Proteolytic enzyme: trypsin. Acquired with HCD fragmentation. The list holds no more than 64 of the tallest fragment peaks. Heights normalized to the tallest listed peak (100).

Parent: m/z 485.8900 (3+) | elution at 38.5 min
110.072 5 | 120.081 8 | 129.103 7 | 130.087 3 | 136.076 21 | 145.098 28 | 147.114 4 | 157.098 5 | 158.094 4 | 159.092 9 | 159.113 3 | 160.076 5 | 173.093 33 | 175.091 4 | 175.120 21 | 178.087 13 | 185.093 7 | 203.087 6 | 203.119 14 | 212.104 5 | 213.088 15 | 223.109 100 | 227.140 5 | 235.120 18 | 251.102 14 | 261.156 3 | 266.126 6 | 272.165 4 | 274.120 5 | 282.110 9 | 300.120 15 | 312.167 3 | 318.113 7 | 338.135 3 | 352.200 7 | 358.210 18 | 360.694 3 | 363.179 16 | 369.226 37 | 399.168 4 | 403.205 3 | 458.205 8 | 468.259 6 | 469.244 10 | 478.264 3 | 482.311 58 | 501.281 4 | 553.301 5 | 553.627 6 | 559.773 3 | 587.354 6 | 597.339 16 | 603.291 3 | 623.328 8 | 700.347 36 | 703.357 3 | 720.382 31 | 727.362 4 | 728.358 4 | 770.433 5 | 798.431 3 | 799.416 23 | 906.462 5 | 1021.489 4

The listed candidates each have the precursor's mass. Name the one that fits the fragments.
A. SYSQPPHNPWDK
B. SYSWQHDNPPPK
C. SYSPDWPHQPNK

Answer: C, SYSPDWPHQPNK. A count of matched b and y ions gives 5 for A, 5 for B and 13 for C.

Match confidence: fairly high
Assignments: 223.109 a2, 720.382 y6, 136.076 Y immonium, 358.210 y3, 363.179 internal PHQ, 300.120 internal SPD, 251.102 b2, 469.244 y4-NH3, 159.092 W immonium, 282.110 internal SPD-H2O, 623.328 y5, 129.103 y1-H2O, 468.259 y4-H2O, 110.072 H immonium, 906.462 y7, 1021.489 y8, 399.168 internal PDW, 147.114 y1, 360.694 y6^2, 130.087 y1-NH3, 261.156 y2, 312.167 y5^2, 559.773 y9^2, 703.357 y6-NH3, 603.291 y10^2, 338.135 b3